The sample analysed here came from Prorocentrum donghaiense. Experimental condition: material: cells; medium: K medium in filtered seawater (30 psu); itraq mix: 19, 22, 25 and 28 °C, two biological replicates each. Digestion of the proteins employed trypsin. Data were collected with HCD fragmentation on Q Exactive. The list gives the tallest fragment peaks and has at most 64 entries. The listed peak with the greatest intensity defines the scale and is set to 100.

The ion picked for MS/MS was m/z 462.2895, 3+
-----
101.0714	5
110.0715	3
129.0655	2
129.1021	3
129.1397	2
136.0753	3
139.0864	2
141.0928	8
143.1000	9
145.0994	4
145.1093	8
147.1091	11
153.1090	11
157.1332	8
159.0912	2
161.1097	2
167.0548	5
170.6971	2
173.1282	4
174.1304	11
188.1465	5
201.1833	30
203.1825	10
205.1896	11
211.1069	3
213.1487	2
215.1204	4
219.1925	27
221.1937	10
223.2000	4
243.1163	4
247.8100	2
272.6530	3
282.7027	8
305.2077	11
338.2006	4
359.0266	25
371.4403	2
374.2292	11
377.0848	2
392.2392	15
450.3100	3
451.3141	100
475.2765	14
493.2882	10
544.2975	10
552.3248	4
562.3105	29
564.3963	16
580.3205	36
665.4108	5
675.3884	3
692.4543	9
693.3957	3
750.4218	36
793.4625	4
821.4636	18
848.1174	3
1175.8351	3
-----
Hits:
* (itraq8)-STSLGAIK(itraq8), tentative, 50%
* (itraq8)-STSLGALK(itraq8), tentative, 50%
These differ only by I and L, which have the same mass.
Fragment annotation for the leading candidate:
int. GA-CO 101.0714
int. GA 129.0655
y2^2+ 282.7027
tag ion 305.2077
b1 392.2392
y1 451.3141
b2-H2O 475.2765
b2 493.2882
a3 552.3248
b3-H2O 562.3105
y2 564.3963
b3 580.3205
a4 665.4108
b4-H2O 675.3884
y4 692.4543
b4 693.3957
b5 750.4218
a6 793.4625
b6 821.4636